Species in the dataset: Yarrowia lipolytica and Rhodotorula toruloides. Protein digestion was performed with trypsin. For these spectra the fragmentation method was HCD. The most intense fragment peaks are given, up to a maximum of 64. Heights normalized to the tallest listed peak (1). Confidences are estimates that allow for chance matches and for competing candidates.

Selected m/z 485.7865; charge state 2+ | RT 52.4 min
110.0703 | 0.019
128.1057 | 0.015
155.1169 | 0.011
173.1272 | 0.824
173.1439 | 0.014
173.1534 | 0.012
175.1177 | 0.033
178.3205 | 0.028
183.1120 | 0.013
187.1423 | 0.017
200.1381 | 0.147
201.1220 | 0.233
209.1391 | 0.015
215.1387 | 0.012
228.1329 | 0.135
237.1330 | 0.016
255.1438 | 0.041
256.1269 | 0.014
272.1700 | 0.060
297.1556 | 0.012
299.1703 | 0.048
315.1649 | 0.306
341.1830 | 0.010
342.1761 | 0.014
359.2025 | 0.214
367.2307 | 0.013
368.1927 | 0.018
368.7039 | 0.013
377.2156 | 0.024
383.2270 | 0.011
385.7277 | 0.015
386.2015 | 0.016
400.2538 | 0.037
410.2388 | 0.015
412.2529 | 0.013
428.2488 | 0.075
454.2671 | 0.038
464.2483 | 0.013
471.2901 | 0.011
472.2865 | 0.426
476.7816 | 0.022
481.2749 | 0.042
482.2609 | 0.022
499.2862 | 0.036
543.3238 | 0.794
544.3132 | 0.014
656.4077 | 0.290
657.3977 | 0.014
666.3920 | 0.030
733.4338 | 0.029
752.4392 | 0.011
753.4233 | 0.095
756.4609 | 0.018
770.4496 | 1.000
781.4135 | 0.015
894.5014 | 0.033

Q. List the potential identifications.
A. SINLALSPR
Confidence: 0.99

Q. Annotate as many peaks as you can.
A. 173.1272 a2; 175.1177 y1; 183.1120 b2-H2O; 201.1220 b2; 228.1329 y4-NH3^2; 255.1438 y2-NH3; 272.1700 y2; 297.1556 b3-H2O; 299.1703 internal NLA; 315.1649 b3; 342.1761 y3-NH3; 359.2025 y3; 377.2156 y7-NH3^2; 385.7277 y7^2; 400.2538 a4; 410.2388 b4-H2O; 412.2529 internal INLA; 428.2488 b4; 471.2901 a5; 472.2865 y4; 476.7816 prec-H2O^2; 481.2749 b5-H2O; 482.2609 b5-NH3; 499.2862 b5; 543.3238 y5; 656.4077 y6; 752.4392 y7-H2O; 753.4233 y7-NH3; 770.4496 y7

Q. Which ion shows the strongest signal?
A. m/z 770.4496 represents y7, namely the last 7 residues (NLALSPR), charge 1+.

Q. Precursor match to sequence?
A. The calculated m/z comes out at 485.7876, for an error of -2.3 ppm.

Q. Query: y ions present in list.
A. y1, y2, y3, y4, y5, y6 and y7.

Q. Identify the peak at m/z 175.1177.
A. m/z 175.1177 corresponds to y1, i.e. the last residue (R), charge 1+.